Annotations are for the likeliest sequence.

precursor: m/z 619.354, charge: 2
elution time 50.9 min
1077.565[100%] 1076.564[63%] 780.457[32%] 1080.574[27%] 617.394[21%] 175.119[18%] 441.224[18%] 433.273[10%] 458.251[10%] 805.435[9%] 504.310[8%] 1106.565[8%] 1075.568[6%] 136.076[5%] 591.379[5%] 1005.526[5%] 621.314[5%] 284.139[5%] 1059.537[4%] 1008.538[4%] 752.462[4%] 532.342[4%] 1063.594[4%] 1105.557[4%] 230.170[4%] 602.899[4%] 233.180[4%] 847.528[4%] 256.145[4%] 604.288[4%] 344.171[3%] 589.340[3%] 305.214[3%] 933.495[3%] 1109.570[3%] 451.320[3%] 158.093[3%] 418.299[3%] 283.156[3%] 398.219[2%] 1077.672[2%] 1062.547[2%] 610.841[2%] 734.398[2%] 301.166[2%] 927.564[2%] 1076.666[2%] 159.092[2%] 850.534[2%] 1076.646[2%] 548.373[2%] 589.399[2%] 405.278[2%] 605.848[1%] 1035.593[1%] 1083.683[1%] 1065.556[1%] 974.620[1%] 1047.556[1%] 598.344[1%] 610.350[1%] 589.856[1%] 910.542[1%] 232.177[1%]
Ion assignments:
780.457  b4+
617.394  b3+
175.119  y1+
441.224  y3-NH3+
433.273  b1+
458.251  y3+
805.435  y6+
504.310  b2+
136.076  imm Y
621.314  y4+
752.462  a4+
1063.594  b6+
604.288  y4-NH3+
344.171  y2-NH3+
305.214  whole tag
158.093  y1-NH3+
610.841  precursor-NH3++
734.398  y5+
159.092  imm W
589.399  a3+
405.278  a1+
1035.593  a6+
610.350  precursor-H2O++
Peptide call: (tmtpro)-QALYPWR
Confidence: firm
Modifications: a TMTpro tag on the N-terminus | Intensity explained: 36% | Backbone bonds with an ion: 5 of 6 | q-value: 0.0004 | From protein: Intersectin-1 (Itsn1, Q9Z0R4) | Residues: 912-918

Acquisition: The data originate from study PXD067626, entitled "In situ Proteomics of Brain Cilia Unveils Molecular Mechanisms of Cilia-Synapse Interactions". Taxonomy: Mus musculus. Proteins were proteolysed with trypsin. Frag. method: HCD.